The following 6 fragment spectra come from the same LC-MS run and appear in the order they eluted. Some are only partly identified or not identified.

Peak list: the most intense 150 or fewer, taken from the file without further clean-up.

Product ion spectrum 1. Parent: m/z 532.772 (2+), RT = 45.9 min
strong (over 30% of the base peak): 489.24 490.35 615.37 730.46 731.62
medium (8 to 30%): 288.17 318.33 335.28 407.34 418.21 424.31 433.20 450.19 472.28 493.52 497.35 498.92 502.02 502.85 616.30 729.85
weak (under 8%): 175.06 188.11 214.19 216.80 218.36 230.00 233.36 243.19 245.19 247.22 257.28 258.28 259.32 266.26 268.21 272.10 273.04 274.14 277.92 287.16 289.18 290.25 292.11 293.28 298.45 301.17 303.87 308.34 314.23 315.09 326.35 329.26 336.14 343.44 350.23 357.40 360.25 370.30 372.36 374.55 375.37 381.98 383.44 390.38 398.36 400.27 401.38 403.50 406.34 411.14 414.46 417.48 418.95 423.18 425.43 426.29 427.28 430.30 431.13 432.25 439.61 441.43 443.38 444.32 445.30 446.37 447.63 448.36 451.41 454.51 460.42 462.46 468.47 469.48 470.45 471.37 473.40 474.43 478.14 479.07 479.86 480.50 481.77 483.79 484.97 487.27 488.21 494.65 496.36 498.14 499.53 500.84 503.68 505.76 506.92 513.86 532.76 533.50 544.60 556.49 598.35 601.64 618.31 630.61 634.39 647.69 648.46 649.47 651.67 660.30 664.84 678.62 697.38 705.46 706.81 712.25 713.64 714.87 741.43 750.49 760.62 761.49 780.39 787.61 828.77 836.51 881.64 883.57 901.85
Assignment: YK(carb)DPQTAAK [fairly confident]
Residues whose order the peaks leave open: Y1-K2, P4-A7, A8-K9
What each peak is: y6 at 615.37, y7 at 730.46, b2 at 335.28, b3 at 450.19, b7++ at 424.31, b2-NH3 at 318.33, b3-NH3 at 433.20, y6 iso1 at 616.30, y7 iso1 at 731.62

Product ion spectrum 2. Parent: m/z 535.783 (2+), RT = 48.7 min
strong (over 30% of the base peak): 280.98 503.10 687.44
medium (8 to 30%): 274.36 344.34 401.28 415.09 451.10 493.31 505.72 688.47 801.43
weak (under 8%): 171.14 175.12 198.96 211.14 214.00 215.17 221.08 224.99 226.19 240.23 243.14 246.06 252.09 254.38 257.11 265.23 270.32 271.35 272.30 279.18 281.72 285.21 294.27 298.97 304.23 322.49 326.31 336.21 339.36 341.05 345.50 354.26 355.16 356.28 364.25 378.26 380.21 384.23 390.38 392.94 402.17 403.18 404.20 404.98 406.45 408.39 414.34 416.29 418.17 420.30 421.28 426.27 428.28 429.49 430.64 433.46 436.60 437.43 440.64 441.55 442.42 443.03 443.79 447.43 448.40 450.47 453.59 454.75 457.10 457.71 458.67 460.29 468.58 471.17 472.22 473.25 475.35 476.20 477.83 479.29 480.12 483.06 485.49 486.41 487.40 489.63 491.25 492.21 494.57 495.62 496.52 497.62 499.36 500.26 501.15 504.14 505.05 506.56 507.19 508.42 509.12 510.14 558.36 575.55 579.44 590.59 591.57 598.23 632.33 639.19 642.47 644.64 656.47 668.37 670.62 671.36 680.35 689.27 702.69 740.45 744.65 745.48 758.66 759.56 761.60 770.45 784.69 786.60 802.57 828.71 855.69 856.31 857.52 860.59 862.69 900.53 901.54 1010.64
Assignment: AVVNPDK(carb)ER [fairly confident]
Residues whose order the peaks leave open: A1-V2, P5-D6, K7-R9
What each peak is: y3 at 475.35, y5 at 687.44, y5++ at 344.34, y6 at 801.43, y6++ at 401.28, y7 at 900.53, y7++ at 451.10, b2 at 171.14, b3 at 270.32, b4 at 384.23, y3 iso1 at 476.20, y5 iso1 at 688.47, y6 iso1 at 802.57, y7 iso1 at 901.54

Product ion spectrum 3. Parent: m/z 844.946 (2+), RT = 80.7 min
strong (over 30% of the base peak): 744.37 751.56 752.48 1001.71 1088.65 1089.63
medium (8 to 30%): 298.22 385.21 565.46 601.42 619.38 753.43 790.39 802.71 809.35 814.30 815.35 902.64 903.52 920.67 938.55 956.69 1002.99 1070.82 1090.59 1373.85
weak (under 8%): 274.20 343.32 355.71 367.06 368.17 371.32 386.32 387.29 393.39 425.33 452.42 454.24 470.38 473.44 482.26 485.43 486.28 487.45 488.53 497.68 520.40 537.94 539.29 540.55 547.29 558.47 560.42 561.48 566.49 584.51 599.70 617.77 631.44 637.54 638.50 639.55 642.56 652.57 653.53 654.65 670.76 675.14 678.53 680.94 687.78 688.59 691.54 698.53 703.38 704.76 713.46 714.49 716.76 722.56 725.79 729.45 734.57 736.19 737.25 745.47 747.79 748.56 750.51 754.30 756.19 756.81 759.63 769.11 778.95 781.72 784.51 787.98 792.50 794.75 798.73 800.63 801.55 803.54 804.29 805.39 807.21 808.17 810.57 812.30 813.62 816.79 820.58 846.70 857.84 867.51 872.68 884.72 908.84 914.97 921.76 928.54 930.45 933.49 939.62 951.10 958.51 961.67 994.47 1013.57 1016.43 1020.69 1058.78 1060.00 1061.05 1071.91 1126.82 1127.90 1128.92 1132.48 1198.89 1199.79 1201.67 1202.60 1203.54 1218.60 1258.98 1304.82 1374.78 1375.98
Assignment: TTLN(deam)GISYSPPATPLR [fairly confident]
Residues whose order the peaks leave open: N4-I6, Y8-S9, P10-T13, P14-R16
What each peak is: y3 at 385.21, y7 at 751.56, y9 at 1001.71, y10 at 1088.65, y13 at 1373.85, y14++ at 744.37, b6 at 601.42, b9 at 938.55, b13 at 1304.82, y8-H2O at 820.58, b3-H2O at 298.22, b5-H2O at 470.38, b9-H2O at 920.67, y7 iso1 at 752.48, b9-H2O iso1 at 921.76, b9 iso1 at 939.62, y10 iso1 at 1089.63, y13 iso1 at 1374.78

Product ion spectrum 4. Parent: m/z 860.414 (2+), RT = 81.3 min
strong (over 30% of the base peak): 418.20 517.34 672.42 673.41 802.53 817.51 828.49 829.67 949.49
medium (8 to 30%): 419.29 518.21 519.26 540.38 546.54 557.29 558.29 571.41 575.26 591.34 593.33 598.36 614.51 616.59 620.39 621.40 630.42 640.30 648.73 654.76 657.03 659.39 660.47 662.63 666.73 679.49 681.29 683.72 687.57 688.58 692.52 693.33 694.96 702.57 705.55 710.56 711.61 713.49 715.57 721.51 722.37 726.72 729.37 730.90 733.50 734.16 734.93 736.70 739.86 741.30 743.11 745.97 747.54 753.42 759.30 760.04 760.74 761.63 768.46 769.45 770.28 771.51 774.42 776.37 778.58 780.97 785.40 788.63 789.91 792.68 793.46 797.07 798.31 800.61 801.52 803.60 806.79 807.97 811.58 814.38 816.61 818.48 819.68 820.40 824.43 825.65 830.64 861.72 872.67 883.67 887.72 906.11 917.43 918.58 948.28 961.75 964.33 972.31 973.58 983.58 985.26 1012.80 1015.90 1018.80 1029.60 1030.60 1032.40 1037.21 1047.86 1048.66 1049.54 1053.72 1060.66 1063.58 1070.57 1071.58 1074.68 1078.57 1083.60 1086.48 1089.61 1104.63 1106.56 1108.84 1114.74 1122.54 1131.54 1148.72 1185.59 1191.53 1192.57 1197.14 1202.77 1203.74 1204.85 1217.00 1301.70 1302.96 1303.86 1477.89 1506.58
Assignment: LVADEELM(ox)DAVVGEGR with an M+1 precursor [fairly confident]
Residues whose order the peaks leave open: L1-E5, E6-L7, G13-R16
What each peak is: y4 at 418.20, y5 at 517.34, y6 at 616.59, y7 at 687.57, y8 at 802.53, y9 at 949.49, y11 at 1191.53, b8 at 917.43, b9 at 1032.40, b11 at 1202.77, b12 at 1301.70, y4 iso1 at 419.29, y5 iso1 at 518.21, y7 iso1 at 688.58, y8 iso1 at 803.60, b11 iso1 at 1203.74

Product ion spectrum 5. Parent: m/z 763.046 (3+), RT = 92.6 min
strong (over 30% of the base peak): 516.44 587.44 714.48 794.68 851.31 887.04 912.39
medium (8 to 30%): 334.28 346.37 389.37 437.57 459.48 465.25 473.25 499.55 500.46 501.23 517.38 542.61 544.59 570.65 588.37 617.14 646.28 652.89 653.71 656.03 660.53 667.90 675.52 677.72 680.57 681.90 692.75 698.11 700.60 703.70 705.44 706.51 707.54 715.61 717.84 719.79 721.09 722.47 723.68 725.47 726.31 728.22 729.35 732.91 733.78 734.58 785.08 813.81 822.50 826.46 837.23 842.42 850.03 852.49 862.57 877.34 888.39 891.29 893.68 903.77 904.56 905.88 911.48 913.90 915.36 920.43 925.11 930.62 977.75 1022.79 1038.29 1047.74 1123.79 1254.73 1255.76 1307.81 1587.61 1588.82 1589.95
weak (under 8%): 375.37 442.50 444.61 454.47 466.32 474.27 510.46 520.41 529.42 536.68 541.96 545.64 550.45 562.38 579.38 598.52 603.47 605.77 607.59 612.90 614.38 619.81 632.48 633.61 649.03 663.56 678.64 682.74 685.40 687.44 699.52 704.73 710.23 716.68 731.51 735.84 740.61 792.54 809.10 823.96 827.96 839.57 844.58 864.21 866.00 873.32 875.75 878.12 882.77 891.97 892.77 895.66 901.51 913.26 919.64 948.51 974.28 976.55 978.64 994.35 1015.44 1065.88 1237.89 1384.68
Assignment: LGYMPYNAQSEEFGIAGLK(carb)R [fairly confident]
Residues whose order the peaks leave open: L1-Y3, Y6-N7, A8-E11, F13-G14, K19-R20
What each peak is: y2 at 346.37, y3 at 459.48, y4 at 516.44, y5 at 587.44, y6 at 700.60, y8 at 904.56, y16++ at 912.39, y17++ at 977.75, b3 at 334.28, b4 at 465.25, b5 at 562.38, b7 at 839.57, b11 at 1254.73, b14 at 1587.61, b14++ at 794.68, b15++ at 851.31, b4 iso1 at 466.32, y4 iso1 at 517.38, y5 iso1 at 588.37

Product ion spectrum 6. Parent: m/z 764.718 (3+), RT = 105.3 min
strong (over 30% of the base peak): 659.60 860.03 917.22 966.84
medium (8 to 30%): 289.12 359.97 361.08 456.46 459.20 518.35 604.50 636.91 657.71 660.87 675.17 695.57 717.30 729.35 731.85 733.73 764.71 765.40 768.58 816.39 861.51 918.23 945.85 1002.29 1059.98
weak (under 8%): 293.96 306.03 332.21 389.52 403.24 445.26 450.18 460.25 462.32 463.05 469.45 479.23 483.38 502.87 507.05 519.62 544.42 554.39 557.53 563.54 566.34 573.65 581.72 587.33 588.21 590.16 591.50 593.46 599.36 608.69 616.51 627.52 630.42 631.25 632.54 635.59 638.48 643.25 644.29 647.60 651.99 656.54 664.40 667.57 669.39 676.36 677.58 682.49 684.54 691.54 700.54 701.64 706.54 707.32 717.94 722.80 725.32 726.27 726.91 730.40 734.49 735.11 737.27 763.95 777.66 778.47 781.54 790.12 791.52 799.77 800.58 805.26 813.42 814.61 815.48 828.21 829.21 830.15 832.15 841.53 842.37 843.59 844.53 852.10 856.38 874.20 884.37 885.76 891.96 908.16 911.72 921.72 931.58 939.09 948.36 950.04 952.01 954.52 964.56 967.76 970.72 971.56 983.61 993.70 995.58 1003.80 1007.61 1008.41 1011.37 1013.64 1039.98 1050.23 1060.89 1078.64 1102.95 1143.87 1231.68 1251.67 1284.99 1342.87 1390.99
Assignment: (carb)-MDAVDSVVDPLREFAKDSVR [leaning]
What each peak is: y6 at 675.17, y11++ at 659.60, y12++ at 717.30, y14++ at 816.39, y16++ at 917.22, y18++ at 1002.29, y4-NH3 at 459.20, y17++ or b17++ at 966.84, y19++ or b19++ at 1059.98, y6 iso1 at 676.36

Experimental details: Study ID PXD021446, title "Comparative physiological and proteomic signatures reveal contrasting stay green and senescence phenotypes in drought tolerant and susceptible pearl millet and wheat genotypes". The study's record names Triticum aestivum and [Pennisetum] glaucum subsp. monodii. Comparative physiological and proteomic study of drought stress responses in drought-tolerant and susceptible genotypes of pearl millet (843-22B, ICTP8203) and wheat (White Fife, TRI 5630). Roots, leaves and seeds were collected from well-watered control and drought-stressed plants with four biological replicates per condition to define stay-green and senescence proteome signatures. Experimental condition: extract: total protein, SDS-PAGE pre-fractionated, in-gel tryptic digest. Digestion of the proteins employed trypsin. Fragmentation by CID; spectra measured on LTQ Orbitrap Elite. MS2 resolution: low (0.5 m/z tolerance).